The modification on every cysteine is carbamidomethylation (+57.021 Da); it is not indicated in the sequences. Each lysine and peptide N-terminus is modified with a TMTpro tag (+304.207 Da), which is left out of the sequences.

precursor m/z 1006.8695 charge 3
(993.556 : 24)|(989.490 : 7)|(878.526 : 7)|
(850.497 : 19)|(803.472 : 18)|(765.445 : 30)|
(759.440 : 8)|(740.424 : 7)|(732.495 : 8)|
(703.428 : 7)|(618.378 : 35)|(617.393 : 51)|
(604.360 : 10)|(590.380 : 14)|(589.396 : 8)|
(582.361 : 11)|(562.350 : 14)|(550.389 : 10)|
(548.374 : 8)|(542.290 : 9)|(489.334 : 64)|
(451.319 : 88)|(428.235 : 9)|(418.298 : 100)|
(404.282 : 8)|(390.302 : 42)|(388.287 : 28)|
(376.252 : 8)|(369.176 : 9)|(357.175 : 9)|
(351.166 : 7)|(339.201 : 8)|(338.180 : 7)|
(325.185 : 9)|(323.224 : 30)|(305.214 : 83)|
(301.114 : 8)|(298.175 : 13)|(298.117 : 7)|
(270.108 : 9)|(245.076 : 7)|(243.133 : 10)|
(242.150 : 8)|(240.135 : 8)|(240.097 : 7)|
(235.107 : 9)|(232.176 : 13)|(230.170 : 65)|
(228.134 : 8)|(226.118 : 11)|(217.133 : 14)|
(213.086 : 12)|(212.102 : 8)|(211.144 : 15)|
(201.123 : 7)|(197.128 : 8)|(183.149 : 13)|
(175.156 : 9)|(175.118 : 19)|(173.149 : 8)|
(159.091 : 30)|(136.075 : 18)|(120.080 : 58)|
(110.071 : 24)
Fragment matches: 451.32 -> y1+ | 582.36 -> y2+ | 989.49 -> y5+ | 418.30 -> b1+ | 489.33 -> b2+ | 618.38 -> b3+ | 765.45 -> b4+ | 878.53 -> b5+ | 993.56 -> b6+ | 390.30 -> a1+ | 590.38 -> a3+ | 245.08 -> internal-DE | 120.08 -> Imm-F | 136.08 -> Imm-Y | 305.21 -> cleaved tag
Candidate: LAEFIDFLDKNDDEYMK 0.99
Formula: C119[13C]21H215N23[15N]6O41S; Calculated monoisotopic mass: 3017.5878 Da; Mass error: -0.4 ppm; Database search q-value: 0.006; Protein match: GDP-fucose protein O-fucosyltransferase 4 (Fut11, Q8BHC9); Residues: 329-345; Taxon: Mus musculus; Residues the ladder does not order: F7-D12, D13-Y15

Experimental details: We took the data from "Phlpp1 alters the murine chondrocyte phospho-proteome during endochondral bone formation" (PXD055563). The sample analysed here came from Mus musculus. Sample details: material: chondrocytes; extract: total protein (unenriched); fraction: 09. Digestion enzyme: trypsin. For these measurements the instrument was Orbitrap Fusion Lumos.